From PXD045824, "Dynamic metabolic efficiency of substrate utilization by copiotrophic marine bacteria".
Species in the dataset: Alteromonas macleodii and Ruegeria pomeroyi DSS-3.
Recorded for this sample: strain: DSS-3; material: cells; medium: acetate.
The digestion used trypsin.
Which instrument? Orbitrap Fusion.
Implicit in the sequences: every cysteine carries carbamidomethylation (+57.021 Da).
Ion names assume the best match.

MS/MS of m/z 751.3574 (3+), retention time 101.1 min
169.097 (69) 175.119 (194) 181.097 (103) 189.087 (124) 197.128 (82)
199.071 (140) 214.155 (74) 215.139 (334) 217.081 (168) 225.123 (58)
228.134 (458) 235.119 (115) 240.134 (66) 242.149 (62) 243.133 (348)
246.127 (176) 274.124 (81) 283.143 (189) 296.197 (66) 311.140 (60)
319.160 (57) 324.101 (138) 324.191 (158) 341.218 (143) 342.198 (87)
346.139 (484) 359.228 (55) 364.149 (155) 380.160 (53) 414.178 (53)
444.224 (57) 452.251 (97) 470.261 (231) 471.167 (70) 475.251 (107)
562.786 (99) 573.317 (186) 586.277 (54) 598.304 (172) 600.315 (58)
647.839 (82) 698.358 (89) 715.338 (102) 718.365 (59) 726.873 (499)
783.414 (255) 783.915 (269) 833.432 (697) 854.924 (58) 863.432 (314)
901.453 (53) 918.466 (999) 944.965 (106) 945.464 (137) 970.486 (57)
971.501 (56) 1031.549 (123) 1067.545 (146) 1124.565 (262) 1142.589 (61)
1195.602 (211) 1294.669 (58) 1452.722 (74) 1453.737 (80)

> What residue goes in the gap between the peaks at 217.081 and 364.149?
The match is phenylalanine (F): gap 147.068, residue mass 147.068.

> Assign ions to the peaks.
{"175.119": "y1 +R", "573.317": "y5", "833.432": "y7 +PY", "970.486": "y8 +H", "1067.545": "y9 +P", "1124.565": "y10 +G", "562.786": "y10²⁺", "1195.602": "y11 +A", "598.304": "y11²⁺", "1294.669": "y12 +V", "647.839": "y12²⁺", "698.358": "y13²⁺ +T", "726.873": "y14²⁺ +G", "783.414": "y15²⁺ +I", "863.432": "y16²⁺ +C", "944.965": "y17²⁺ +Y", "217.081": "b2 +DT", "364.149": "b3 +F", "718.365": "y14-NH3²⁺", "854.924": "y16-NH3²⁺", "199.071": "b2-H2O", "346.139": "b3-H2O", "189.087": "a2", "169.097": "int(PA)", "228.134": "int(VAG)", "235.119": "int(PH)", "246.127": "int(CI-CO)", "274.124": "int(CI)", "283.143": "int(FY-CO)", "311.140": "int(FY)", "324.101": "int(YC)", "471.167": "int(FYC)", "783.915": "y15²⁺+i", "945.464": "y17²⁺+i"}

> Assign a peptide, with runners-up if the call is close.
DTFYCIGTVAGPHPYPAMVR
Certainty: near certain, 99%
Probable second peptide in the scan: EIVQIPAFQGVDGK, 2+, precursor 750.91. Ions: b2 243.133, y3 319.160, b4 470.261, y5 475.251, y9 918.466, y10 1031.549